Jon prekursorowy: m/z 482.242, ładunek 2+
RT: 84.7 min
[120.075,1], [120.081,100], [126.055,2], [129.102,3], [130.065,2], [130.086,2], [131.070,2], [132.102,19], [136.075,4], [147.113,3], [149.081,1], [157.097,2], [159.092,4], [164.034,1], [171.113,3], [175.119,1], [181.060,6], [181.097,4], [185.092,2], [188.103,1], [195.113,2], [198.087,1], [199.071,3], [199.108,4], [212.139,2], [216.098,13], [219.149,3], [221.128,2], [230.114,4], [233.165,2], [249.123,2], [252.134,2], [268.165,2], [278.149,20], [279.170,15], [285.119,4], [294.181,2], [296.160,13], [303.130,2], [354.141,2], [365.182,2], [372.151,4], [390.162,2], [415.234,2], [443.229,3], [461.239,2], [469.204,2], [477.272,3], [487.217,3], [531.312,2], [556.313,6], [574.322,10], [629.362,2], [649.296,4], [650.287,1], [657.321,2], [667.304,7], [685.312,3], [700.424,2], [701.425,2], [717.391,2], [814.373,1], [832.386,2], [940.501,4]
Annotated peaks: 132.102 -> y_1 +L, 279.170 -> y_2 +F, 477.272 -> y_4 +PT, 574.322 -> y_5 +P, 216.098 -> b_2 +SQ, 303.130 -> b_3 +S, 390.162 -> b_4 +S, 487.217 -> b_5 +P, 685.312 -> b_7 +PT, 832.386 -> b_8 +F, 556.313 -> y_5-H2O, 198.087 -> b_2-H2O, 199.071 -> b_2-NH3, 285.119 -> b_3-H2O, 372.151 -> b_4-H2O, 469.204 -> b_5-H2O, 667.304 -> b_7-H2O, 814.373 -> b_8-H2O, 188.103 -> a_2, 657.321 -> a_7, 157.097 -> internal SP-CO, 171.113 -> internal PT-CO, 181.097 -> internal PT-H2O, 185.092 -> internal SP, 195.113 -> internal PP, 199.108 -> internal PT, 221.128 -> internal TF-CO, 249.123 -> internal TF, 278.149 -> internal PPT-H2O, 296.160 -> internal PPT, 443.229 -> internal PPTF, 120.081 -> imm(F)
Candidates:
  SQSSPPTFL	near certain
Molecular formula: C43H66N10O15
Intensity explained: 77%
Backbone bonds with an ion: 6 of 8
From protein: dynamin GTPase (AXG93_1838s1110, A0A176WGT2)
Position in protein: 28-36
Measured neutral mass: 962.469 Da
Cleavage: one end was not made by the enzyme
Order taken from the database: S1-Q2, P6-T7

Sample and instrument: Sample source (organism): Marchantia polymorpha. The digesting enzyme was trypsin. Instrument used: Orbitrap Exploris 480. Fragmentation used: HCD.